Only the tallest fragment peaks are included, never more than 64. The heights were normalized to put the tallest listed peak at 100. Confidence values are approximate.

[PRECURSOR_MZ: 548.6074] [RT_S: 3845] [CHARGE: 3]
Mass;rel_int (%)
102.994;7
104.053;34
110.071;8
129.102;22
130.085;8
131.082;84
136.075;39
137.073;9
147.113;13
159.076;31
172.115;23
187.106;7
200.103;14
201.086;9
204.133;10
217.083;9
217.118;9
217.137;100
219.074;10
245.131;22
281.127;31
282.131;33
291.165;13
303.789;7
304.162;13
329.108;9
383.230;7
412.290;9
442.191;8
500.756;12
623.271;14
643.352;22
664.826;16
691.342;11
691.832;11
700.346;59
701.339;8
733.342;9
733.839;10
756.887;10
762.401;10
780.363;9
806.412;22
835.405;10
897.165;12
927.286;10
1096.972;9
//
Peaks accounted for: a2 (217.137), y15++ (700.346), immonium M (104.053), y1-H2O (129.102), b2 (245.131), y14++ (664.826), int(AAG) (200.103), y3 (291.165), y1 (147.113), y10++ (500.756), y15-H2O++ (691.342), y15-NH3++ (691.832), y8 (762.401), y2 (204.133), y16++ (756.887), immonium H (110.071), y1-NH3 (130.085), y2-NH3 (187.106)
Candidate: MLAAGAEHTAAVTESGK (99%)
Chemical formula: C68H114N20O25S | Calculated monoisotopic mass: 1642.7985 Da | Matched intensity: 44% | Protein's organism: Physcomitrium patens | Order taken from the database: A4-E7, H8-T9, A10-E14

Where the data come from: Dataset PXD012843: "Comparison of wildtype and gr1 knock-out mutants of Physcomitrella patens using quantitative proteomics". Sample from Physcomitrium patens. Conditions of this sample: material: protonema; treatment: low light; mixed genotypes: wild type background (plastid roGFP2 sensor line) and gr1 knockout. Enzyme used for proteolysis: trypsin. Note that the data were acquired on Q Exactive with HCD fragmentation.